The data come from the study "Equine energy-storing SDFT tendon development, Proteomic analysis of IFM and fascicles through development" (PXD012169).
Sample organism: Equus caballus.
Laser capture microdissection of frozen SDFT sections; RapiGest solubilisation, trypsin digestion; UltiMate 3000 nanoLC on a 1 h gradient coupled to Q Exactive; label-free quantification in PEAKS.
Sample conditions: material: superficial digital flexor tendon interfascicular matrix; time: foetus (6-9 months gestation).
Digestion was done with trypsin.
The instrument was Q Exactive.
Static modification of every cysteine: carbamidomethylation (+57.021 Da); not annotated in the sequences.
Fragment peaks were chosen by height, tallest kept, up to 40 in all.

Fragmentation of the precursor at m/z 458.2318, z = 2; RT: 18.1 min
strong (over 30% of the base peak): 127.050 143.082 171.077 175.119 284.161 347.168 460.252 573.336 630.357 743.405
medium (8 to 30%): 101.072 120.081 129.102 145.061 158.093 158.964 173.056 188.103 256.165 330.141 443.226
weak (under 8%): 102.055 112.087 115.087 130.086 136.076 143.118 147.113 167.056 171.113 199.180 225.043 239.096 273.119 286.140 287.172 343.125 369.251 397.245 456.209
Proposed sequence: GDP[Oxidation]GLLGDR (confidence 90%)
Mods: oxidation on P3; Theoretical neutral mass: 914.4458 Da; Observed mass: 914.449 Da; Stretches of unproven order: G1-D2, G7-D8
Annotation:
112.09,immonium R-NH3
143.08,internal-P[Oxidation]G-CO
143.12,internal-GL-CO
145.06,a2
158.09,y1-NH3
171.08,internal-P[Oxidation]G
171.11,internal-GL
173.06,b2
175.12,y1
273.12,y2-NH3
284.16,internal-P[Oxidation]GL
286.14,internal-LGD
287.17,y5 2+
330.14,y3-NH3
343.13,b4
347.17,y3
397.25,internal-P[Oxidation]GLL
443.23,y4-NH3
456.21,b5
460.25,y4
573.34,y5
630.36,y6
743.41,y7